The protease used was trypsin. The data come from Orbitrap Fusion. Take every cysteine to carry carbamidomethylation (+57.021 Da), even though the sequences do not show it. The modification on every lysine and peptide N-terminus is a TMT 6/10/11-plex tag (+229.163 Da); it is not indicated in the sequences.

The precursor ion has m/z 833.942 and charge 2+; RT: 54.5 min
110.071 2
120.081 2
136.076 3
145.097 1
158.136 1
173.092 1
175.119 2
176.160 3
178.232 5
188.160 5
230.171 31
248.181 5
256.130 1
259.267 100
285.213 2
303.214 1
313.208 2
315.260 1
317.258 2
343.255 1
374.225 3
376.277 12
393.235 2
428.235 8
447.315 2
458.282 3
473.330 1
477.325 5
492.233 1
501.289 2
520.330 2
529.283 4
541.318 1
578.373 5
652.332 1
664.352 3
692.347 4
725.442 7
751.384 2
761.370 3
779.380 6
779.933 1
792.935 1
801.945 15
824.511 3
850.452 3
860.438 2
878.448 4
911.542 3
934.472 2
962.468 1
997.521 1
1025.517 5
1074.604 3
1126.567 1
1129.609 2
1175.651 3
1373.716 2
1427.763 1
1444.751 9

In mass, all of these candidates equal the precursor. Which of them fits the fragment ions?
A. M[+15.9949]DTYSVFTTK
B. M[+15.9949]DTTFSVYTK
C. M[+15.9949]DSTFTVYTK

A
b and y ions matched to peaks: 9 for A, 5 for B and 4 for C.

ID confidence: confident, 99%
What each peak is: y1 +K 376.277, y2 +T 477.325, y3 +T 578.373, y4 +F 725.442, y5 +V 824.511, y6 +S 911.542, y7 +Y 1074.604, y8 +T 1175.651, b2 +M[+15.9949]D 492.233, b2-CH4SO 428.235, b3-CH4SO 529.283, b4-CH4SO 692.347, b5-CH4SO 779.380, b6-CH4SO 878.448, b7-CH4SO 1025.517, b8-CH4SO 1126.567, p-CH4SO++ 801.945, imm(F) 120.081, imm(Y) 136.076, intact tag 230.171